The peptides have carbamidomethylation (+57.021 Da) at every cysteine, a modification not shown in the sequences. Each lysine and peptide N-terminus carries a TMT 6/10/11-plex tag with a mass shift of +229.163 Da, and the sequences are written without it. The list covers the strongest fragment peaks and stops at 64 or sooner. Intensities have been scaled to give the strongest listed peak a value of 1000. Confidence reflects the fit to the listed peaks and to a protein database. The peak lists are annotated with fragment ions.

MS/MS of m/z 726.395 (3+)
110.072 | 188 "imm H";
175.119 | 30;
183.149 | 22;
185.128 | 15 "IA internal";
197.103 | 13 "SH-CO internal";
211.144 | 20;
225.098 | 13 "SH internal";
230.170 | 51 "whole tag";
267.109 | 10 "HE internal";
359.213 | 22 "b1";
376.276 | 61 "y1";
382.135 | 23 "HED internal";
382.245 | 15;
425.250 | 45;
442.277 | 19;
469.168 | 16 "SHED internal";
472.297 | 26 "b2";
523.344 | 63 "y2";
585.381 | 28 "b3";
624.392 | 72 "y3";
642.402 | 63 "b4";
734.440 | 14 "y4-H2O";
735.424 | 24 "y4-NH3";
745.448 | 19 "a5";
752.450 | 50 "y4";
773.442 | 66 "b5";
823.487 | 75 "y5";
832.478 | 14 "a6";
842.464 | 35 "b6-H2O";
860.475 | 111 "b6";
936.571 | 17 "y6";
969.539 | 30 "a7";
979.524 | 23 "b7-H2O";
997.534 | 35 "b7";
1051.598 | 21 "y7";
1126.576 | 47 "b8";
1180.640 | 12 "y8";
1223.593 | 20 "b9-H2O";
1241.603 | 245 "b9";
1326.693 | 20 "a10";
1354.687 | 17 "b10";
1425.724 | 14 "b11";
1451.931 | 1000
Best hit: ELLGMSHEDIAQTFK
Probability correct: 99%
Alternatives: none
Modified residues: only the fixed ones | Share of listed intensity explained: 58% | Source protein: 6-phosphogluconate dehydrogenase, decarboxylating (gnd, Q931R3) | Residues: 205-219 | Measured neutral mass: 2176.163 Da

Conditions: The material is from Staphylococcus aureus. Sample conditions: tmt mix: ticagrelor doses and temperatures (2D thermal proteome profiling). Enzyme used for proteolysis: trypsin. Spectrometer: Q Exactive.